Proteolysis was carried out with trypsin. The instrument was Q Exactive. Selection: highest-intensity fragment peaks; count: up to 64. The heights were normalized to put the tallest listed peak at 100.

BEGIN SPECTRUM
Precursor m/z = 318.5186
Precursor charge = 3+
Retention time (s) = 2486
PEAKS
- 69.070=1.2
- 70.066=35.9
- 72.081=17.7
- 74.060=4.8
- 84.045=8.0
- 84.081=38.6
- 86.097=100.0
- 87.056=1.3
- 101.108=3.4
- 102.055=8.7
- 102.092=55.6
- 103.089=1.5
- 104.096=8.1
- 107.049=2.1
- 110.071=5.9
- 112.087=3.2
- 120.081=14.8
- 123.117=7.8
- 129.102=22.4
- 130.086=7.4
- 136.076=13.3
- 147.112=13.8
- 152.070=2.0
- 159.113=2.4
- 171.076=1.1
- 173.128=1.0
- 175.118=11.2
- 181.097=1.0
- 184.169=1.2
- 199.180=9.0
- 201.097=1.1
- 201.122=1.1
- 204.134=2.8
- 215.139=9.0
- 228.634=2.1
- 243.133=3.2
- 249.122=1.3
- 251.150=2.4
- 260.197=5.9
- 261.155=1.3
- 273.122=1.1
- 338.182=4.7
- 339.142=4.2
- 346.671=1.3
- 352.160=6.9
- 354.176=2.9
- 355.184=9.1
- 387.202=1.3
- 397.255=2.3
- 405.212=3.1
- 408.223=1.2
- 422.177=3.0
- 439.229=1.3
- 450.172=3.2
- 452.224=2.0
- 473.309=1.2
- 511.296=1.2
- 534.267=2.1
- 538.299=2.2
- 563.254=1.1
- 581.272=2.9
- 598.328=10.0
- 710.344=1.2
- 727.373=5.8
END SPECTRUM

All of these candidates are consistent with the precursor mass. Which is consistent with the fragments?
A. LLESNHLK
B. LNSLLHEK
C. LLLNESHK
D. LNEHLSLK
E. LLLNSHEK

LLESNHLK (A). How many b and y ions match? 7 for A, 2 for B, 3 for C, 3 for D and 3 for E.

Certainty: high
Interpreted peaks: 147.11 y1 +K | 74.06 y1²⁺ | 260.20 y2 +L | 397.26 y3 +H | 511.30 y4 +N | 598.33 y5 +S | 727.37 y6 +E | 129.10 y1-H2O | 130.09 y1-NH3 | 710.34 y6-NH3 | 355.18 y6-H2O²⁺ | 199.18 a2 | 339.14 int SNH | 452.22 int SNHL | 84.05 E-H2O immonium | 84.08 K-NH3 immonium | 86.10 L/I immonium | 87.06 N immonium | 101.11 K immonium | 102.06 E immonium | 110.07 H immonium